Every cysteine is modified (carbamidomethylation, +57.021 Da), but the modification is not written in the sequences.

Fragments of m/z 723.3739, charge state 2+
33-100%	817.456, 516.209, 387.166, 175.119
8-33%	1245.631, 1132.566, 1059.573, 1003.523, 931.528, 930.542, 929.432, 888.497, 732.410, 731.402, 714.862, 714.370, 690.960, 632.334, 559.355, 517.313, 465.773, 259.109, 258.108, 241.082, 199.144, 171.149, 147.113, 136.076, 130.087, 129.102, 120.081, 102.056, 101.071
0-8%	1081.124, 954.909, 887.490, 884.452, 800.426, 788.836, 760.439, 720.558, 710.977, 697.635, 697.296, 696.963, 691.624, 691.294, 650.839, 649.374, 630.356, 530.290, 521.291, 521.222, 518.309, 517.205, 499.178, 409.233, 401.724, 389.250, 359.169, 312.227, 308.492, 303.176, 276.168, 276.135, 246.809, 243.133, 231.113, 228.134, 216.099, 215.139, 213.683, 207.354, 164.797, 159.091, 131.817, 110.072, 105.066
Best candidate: [Gln->pyro-Glu]-QFQELGKDTLQR (0.99)
Molecular formula: C63H100N18O21 | Calculated monoisotopic mass: 1444.7310 Da | Precursor error: +1.5 ppm | Matched intensity: 57% | Cleavages seen: 9 of 11 | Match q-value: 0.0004 | From protein: Afamin (Afm, O89020) | Position in protein: 418-429 | Observed mass: 1444.733 Da | Order taken from the database: Q1-F2, T9-L10
Peak annotations:
* 817.456 = y7
* 387.166 = b3
* 516.209 = b4
* 175.119 = y1
* 517.313 = y4
* 258.108 = QE internal
* 930.542 = y8
* 632.334 = y5
* 120.081 = F immonium
* 101.071 = Q immonium
* 465.773 = y8^2
* 259.109 = b2
* 714.370 = p-H2O^2
* 102.056 = E immonium
* 714.862 = p-NH3^2
* 1059.573 = y9
* 929.432 = b8
* 760.439 = y6
* 231.113 = a2
* 215.139 = TL internal
* 276.135 = FQ internal
* 530.290 = y9^2
* 800.426 = y7-NH3
* 409.233 = y7^2
* 243.133 = EL internal
* 303.176 = y2
* 359.169 = a3
* 521.291 = y9-H2O^2
* 499.178 = b4-NH3
Further peaks fit a co-eluting peptide: VVIEDGVGDAVLTR [z=2] - b2 199.144, y2 276.168, b3 312.227, y3 389.250, y5 559.355, y7 731.402, y9 887.490

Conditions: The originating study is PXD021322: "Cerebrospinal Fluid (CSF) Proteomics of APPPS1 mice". The sample was obtained from Mus musculus. 5 µL CSF denatured in urea/thiourea, reduced with DTT, alkylated with IAA, digested with LysC and trypsin, desalted on C18 StageTips; label-free 270 min nanoLC on 50 cm PepMap C18, Q Exactive top-10 DDA, two technical replicates. Proteolysis was carried out with trypsin. MS/MS on Q Exactive, fragmentation by HCD.